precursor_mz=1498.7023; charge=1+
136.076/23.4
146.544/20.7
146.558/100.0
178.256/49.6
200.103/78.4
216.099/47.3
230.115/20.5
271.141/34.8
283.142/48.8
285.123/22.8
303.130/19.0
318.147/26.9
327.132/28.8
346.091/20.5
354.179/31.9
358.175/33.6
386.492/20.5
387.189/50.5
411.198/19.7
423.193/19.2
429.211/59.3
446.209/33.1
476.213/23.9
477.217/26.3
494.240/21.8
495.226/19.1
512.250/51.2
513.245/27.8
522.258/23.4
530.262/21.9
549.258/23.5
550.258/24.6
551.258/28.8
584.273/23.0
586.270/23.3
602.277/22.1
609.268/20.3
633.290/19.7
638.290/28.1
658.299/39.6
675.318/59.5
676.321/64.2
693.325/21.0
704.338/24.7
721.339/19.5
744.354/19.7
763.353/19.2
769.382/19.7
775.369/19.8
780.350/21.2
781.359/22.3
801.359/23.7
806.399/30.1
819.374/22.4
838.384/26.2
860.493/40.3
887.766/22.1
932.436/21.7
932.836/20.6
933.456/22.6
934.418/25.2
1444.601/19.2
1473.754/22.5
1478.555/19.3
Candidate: SAAQATYSGLESQSV 99%
Modified residues: none
Chemical formula: C62H99N17O26
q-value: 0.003
From protein: Heterogeneous nuclear ribonucleoprotein F (HNRNPF, P52597)
Location: 383-397
Organism: Homo sapiens
Marked peaks: b7-H2O = 675.318, b5 = 429.211, b4 = 358.175, y8 = 806.399, y5 = 549.258, imm Y = 136.076, b9-H2O = 819.374, b6 = 530.262, b8 = 780.350, b7 = 693.325, b3 = 230.115

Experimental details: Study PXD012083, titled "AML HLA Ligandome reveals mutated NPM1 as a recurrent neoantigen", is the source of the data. The material is from Homo sapiens. Cell lysis, HLA class I capture with W6/32 or HLA-DR capture with L243 on Protein A Sepharose, acetic acid elution, MWCO filtration, C18 StageTip desalting; nanoLC-MS/MS on in-house C18 columns, Orbitrap Elite (patients) or Fusion Lumos (cell lines). The experiment did not involve protease digestion of the sample. Peptides were fragmented with HCD.